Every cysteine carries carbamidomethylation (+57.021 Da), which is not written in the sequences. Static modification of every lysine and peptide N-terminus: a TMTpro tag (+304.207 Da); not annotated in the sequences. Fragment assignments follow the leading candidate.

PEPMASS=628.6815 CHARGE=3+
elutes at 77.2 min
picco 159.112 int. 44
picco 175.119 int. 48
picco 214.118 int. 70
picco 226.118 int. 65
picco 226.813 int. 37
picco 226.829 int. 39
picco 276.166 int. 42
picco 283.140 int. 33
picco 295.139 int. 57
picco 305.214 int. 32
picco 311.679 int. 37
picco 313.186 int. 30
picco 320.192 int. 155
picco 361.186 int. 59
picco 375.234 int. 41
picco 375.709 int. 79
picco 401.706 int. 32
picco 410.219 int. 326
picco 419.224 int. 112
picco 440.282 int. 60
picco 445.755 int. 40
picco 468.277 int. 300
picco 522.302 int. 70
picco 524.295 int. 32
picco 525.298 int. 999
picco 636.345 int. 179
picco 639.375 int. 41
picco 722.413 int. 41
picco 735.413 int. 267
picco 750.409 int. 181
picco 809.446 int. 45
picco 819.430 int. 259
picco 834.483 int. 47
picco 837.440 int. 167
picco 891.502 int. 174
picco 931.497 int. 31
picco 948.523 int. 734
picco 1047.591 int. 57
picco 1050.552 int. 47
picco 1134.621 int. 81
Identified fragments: 175.119 = y1, 214.118 = int(VN), 226.118 = int(PQ), 276.166 = y2, 283.140 = int(GPQ), 305.214 = intact tag, 313.186 = int(VVN), 361.186 = int(VNF), 375.234 = y3, 440.282 = a1, 468.277 = b1, 522.302 = y4, 524.295 = y10++, 525.298 = b2, 636.345 = y5, 722.413 = a4, 735.413 = y6, 750.409 = b4, 809.446 = a5, 819.430 = b5-H2O, 834.483 = y7, 837.440 = b5, 891.502 = y8, 931.497 = y9-NH3, 948.523 = y9, 1047.591 = y10, 1050.552 = b8, 1134.621 = y11
Sequence: YGPQSVGGVVNFVTR
Probability: 99%
PTMs: only the fixed ones; Error: +0.0 ppm; Matched intensity: 81%; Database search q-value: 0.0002

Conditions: Proteolysis: trypsin. Note that the instrument was Orbitrap Fusion Lumos.